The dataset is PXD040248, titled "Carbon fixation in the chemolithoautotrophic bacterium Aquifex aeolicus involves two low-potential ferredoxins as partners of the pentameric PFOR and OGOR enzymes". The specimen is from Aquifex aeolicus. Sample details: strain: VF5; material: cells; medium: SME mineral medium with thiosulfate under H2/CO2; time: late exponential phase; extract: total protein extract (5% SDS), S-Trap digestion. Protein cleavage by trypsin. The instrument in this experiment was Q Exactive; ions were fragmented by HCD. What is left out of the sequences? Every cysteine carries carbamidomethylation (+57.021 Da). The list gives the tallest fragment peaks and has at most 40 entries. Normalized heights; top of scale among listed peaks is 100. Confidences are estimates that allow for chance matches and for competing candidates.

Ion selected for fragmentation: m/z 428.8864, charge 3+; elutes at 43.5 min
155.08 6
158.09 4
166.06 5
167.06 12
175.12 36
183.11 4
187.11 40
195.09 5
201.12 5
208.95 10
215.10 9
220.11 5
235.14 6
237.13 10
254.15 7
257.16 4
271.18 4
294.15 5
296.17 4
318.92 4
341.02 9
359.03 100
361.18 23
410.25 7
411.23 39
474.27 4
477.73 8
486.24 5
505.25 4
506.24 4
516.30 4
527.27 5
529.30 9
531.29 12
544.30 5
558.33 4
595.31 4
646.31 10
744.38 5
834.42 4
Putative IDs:
#1 DVVHGVHIHGTN 75%
What each peak is:
155.08 6 none
158.09 4 none
166.06 5 none
167.06 12 none
175.12 36 none
183.11 4 none
187.11 40 a2
195.09 5 none
201.12 5 none
208.95 10 none
215.10 9 b2
220.11 5 none
235.14 6 none
237.13 10 none
254.15 7 none
257.16 4 none
271.18 4 none
294.15 5 none
296.17 4 none
318.92 4 none
341.02 9 none
359.03 100 none
361.18 23 none
410.25 7 none
411.23 39 none
474.27 4 none
477.73 8 y9-NH3^2+
486.24 5 y9^2+
505.25 4 none
506.24 4 none
516.30 4 none
527.27 5 y10-NH3^2+
529.30 9 none
531.29 12 none
544.30 5 none
558.33 4 none
595.31 4 none
646.31 10 none
744.38 5 b7
834.42 4 y8